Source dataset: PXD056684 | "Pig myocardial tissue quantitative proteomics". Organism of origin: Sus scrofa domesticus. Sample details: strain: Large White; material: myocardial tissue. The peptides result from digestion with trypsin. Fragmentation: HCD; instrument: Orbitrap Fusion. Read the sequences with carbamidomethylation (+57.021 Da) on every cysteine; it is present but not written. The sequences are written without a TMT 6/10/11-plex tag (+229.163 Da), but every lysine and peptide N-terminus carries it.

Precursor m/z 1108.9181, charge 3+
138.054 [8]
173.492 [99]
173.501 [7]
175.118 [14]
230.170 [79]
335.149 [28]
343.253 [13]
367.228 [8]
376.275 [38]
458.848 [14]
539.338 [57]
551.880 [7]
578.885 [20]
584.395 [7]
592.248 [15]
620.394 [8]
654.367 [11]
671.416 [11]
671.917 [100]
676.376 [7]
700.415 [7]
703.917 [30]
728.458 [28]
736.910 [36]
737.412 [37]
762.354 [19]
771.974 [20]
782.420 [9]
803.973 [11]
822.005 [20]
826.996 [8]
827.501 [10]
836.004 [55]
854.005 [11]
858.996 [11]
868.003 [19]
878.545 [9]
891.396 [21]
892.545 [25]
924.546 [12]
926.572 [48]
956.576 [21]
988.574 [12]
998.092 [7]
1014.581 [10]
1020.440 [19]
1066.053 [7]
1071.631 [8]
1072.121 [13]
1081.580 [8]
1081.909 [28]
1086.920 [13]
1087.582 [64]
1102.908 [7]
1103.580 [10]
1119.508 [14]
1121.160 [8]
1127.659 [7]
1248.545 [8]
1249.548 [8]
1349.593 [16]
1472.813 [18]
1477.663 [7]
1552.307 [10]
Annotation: y1 +R at 175.118; y2 +C at 335.149; y4 +QE at 592.248; y6 +AV at 762.354; y7 +E at 891.396; y8 +E at 1020.440; y9 +V at 1119.508; y10 +E at 1248.545; y11 +T at 1349.593; y12 +Q at 1477.663; b6²⁺ at 703.917; b8²⁺ +LS at 803.973; b9²⁺ +Q at 868.003; b10²⁺ +L at 924.546; b11²⁺ +Q at 988.574; b9-H2O²⁺ at 858.996; p-CH4SO³⁺ at 1087.582; p-H2O³⁺ at 1102.908; intact tag at 230.170; y10+i at 1249.548
First choice: KKM[Oxidation]EADLSQLQTEVEEAVQECR (almost certain, 99%)
Modifications: oxidation on M3 | Molecular formula: C131[13C]12H241N34[15N]3O48S2 | Monoisotopic mass: 3323.7310 Da | Error: +0.4 ppm | Share of listed intensity explained: 31% | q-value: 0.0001 | Precursor neutral mass: 3323.732 Da | Order not fixed by the main ion series: K1-D6, L7-S8, A17-V18, Q19-E20